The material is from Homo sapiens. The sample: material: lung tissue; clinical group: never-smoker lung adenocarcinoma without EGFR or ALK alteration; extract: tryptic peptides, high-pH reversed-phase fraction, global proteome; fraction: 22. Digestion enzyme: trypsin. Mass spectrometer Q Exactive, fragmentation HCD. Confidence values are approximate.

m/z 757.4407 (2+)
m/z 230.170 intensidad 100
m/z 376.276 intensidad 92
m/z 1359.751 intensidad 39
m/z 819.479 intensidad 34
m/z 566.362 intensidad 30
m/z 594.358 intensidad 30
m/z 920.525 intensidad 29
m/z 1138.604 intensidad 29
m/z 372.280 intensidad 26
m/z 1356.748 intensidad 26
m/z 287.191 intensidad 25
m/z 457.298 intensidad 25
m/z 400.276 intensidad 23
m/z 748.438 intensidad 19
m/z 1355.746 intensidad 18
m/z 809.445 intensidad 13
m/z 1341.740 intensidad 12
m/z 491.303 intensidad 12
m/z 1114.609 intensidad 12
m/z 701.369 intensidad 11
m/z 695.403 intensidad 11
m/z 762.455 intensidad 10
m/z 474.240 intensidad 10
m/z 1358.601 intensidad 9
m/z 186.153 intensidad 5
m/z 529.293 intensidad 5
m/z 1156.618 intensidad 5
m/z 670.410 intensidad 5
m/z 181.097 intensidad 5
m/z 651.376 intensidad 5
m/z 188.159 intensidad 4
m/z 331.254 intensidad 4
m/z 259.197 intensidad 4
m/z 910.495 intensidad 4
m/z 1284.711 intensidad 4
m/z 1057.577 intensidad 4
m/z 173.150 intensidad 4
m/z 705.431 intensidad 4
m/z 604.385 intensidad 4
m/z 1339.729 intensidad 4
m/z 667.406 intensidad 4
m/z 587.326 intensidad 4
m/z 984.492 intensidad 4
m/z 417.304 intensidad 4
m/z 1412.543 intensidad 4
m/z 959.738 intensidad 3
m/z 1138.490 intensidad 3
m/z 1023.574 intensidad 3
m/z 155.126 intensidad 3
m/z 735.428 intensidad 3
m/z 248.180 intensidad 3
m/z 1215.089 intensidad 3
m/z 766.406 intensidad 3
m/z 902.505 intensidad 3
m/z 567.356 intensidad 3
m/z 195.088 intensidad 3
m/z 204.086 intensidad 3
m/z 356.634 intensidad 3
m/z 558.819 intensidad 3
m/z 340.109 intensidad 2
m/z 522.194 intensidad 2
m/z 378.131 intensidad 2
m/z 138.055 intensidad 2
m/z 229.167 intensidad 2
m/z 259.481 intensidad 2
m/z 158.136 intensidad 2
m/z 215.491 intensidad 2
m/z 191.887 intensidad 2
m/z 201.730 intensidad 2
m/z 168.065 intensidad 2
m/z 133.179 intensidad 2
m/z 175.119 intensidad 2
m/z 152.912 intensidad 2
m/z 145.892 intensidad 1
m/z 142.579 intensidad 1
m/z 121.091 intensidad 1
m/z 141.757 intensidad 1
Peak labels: y1 +K(tmt) (376.276), y2 +D (491.303), y3 +L (604.385), y4 +T (705.431), y5 +G (762.455), y6 +G (819.479), y7 +T (920.525), y8 +H (1057.577), y8²⁺ (529.293), y9 +G (1114.609), b1 +(tmt)-G (287.191), b2 +L (400.276), b3 +G (457.298), b4 +H (594.358), b5 +T (695.403), b7 +GG (809.445), b8 +T (910.495), b9 +L (1023.574), b10 +D (1138.604), y7-H2O (902.505), a1 (259.197), a2 (372.280), a4 (566.362), a5 (667.406), p-H2O²⁺ (748.438), internal-GH (195.088), intact tag (230.170)
Putative peptide: (tmt)-GLGHTGGTLDK(tmt)
Confidence in the match: firm, 99%
Lower-ranked matches: none in contention
Modified residues: a TMT 6/10/11-plex tag on the N-terminus and a TMT 6/10/11-plex tag on K11
Error: +0.2 ppm
Share of listed intensity explained: 69%
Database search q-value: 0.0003
Protein match: Thymidine phosphorylase (TYMP, P19971)
Location: 147-157
Order not shown by the fragments: none